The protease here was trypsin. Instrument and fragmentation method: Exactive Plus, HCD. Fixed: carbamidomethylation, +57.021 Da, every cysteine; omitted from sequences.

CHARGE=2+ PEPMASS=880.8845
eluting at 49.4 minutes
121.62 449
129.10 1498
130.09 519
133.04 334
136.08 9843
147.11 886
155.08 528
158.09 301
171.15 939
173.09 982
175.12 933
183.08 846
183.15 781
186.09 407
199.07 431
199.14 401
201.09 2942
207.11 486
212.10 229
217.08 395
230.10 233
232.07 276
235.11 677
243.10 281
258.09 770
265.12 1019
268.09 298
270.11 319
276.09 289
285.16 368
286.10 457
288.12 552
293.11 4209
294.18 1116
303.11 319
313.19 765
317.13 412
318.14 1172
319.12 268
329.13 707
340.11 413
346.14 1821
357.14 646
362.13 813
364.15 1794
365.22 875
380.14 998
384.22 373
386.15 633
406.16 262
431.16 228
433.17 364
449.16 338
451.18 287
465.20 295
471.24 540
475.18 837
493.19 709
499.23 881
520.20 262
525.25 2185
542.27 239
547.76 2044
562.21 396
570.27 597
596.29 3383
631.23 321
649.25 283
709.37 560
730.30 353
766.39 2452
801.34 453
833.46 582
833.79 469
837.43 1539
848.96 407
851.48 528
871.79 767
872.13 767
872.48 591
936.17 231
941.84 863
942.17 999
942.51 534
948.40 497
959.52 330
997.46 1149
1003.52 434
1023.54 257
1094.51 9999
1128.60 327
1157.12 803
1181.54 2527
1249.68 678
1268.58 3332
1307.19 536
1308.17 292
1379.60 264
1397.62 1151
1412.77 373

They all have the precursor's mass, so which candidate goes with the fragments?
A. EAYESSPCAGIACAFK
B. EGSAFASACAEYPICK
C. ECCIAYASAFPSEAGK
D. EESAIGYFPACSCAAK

A, namely EAYESSPCAGIACAFK.

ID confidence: 0.99
Fragment annotation: 129.10 = y1-H2O, 130.09 = y1-NH3, 133.04 = immonium C(cam), 136.08 = immonium Y, 147.11 = y1, 173.09 = a2, 183.08 = b2-H2O, 199.07 = internal-ES-H2O, 201.09 = b2, 207.11 = internal-AY-CO, 217.08 = internal-ES, 230.10 = internal-PC-CO, 232.07 = internal-CA, 235.11 = internal-AY, 258.09 = internal-PC, 265.12 = internal-YE-CO, 293.11 = internal-YE, 294.18 = y2, 303.11 = internal-ACA, 313.19 = internal-AGIA, 329.13 = internal-PCA, 346.14 = b3-H2O, 362.13 = internal-YES-H2O, 364.15 = b3, 365.22 = y3, 380.14 = internal-YES, 386.15 = internal-PCAG, 451.18 = internal-AYES, 465.20 = a4, 475.18 = b4-H2O, 493.19 = b4, 499.23 = y9++, 525.25 = y4, 547.76 = y10++, 562.21 = b5-H2O, 570.27 = internal-PCAGIA, 596.29 = y5, 649.25 = b6-H2O, 709.37 = y6, 766.39 = y7, 837.43 = y8, 997.46 = y9, 1094.51 = y10, 1181.54 = y11, 1268.58 = y12, 1379.60 = y13-H2O, 1397.62 = y13